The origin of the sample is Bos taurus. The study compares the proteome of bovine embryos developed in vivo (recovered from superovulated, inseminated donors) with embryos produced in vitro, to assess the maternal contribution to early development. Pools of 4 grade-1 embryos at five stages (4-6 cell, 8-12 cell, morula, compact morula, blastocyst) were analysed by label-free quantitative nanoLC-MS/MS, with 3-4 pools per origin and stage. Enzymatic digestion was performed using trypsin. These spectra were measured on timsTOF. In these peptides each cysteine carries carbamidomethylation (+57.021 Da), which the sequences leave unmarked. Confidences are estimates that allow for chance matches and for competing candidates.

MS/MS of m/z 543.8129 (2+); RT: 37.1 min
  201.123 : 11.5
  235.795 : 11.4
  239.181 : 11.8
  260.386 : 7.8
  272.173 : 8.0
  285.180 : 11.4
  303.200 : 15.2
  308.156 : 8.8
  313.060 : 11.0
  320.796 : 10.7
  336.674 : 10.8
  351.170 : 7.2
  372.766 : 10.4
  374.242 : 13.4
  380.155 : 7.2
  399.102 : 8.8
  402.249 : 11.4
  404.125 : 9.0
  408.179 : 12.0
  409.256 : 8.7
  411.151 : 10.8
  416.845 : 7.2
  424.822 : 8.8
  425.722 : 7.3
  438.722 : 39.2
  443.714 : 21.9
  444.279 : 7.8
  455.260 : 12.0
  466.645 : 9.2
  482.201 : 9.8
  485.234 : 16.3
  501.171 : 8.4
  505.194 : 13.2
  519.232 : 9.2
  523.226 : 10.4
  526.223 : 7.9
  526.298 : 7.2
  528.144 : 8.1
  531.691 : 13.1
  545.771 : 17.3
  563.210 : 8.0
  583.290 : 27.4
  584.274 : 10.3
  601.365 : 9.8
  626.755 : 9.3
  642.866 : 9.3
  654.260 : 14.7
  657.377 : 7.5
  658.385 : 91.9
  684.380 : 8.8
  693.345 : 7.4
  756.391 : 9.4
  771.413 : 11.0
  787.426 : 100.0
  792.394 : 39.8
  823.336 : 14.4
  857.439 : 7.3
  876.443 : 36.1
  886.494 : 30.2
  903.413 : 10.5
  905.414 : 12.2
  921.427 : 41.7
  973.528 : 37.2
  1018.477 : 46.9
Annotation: 201.123 -> b2; 303.200 -> y3; 374.242 -> y4; 601.365 -> y6; 658.385 -> y7; 787.426 -> y8; 886.494 -> y9; 973.528 -> y10
Rank 1: LSVEGNIAVGK (high)
PTMs: none; Formula: C47H83N13O16; Matched intensity: 29%; From protein: Deoxyguanosine kinase (DGUOK, Q2KIN2); Protein positions: 41-51; Residues the ladder does not order: N6-I7, V9-K11